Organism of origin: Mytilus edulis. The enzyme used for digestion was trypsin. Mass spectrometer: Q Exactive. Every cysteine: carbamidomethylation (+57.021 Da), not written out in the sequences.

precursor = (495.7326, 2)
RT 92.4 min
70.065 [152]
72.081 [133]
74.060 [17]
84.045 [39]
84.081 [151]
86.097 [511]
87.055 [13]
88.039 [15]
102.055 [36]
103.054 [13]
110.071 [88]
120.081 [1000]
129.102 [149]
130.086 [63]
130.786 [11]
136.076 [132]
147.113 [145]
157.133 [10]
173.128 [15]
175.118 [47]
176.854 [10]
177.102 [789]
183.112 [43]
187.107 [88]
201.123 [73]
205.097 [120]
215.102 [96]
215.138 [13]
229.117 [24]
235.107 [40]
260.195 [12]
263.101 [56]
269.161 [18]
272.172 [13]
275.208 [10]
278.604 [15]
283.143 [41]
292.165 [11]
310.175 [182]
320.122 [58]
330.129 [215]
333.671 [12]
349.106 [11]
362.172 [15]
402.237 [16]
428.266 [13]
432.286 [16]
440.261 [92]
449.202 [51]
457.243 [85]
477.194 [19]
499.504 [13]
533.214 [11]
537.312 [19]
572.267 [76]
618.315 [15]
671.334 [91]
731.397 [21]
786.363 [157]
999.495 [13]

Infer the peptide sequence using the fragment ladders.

At charge 2+, a precursor m/z of 495.7326 gives a neutral mass of 989.451 Da.

Series: y; read from: C-terminus; start: water plus a proton (19.018):
y1 147.113: +128.095 = K
y2 310.175: +163.062 = Y
y3 457.243: +147.068 = F
y4 572.267: +115.024 = D
y5 671.334: +99.067 = V
y6 786.363: +115.029 = D
The gap from the last y ion to the whole peptide (MH+) is 204.09, which corresponds to a gap that fits F + G (order open)

b ions read from the N-terminal end; the starting point is a proton (1.007):
b2 205.097: +204.090 = a gap that fits F + G (order open)
b3 320.122: +115.025 = D

That gives {204.090}DVDFYK; these steps do not settle the rest.

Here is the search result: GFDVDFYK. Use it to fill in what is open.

The gap of 204.090 is GF, calculated 204.090.
Total: 989.449 Da calculated, 989.451 Da from the precursor.

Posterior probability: 99%
Peak identities: [(120.081, "Imm-F"), (177.102, "a2"), (330.129, "internal-DVD"), (310.175, "y2"), (786.363, "y6"), (84.081, "Imm-K-NH3"), (129.102, "y1-H2O"), (147.113, "y1"), (72.081, "Imm-V"), (136.076, "Imm-Y"), (205.097, "b2"), (215.102, "internal-DV"), (671.334, "y5"), (187.107, "internal-DV-CO"), (457.243, "y3"), (572.267, "y4"), (130.086, "y1-NH3"), (320.122, "b3"), (263.101, "internal-FD"), (235.107, "internal-FD-CO"), (477.194, "internal-FDVD"), (88.039, "Imm-D"), (362.172, "internal-FDV"), (292.165, "y2-H2O")]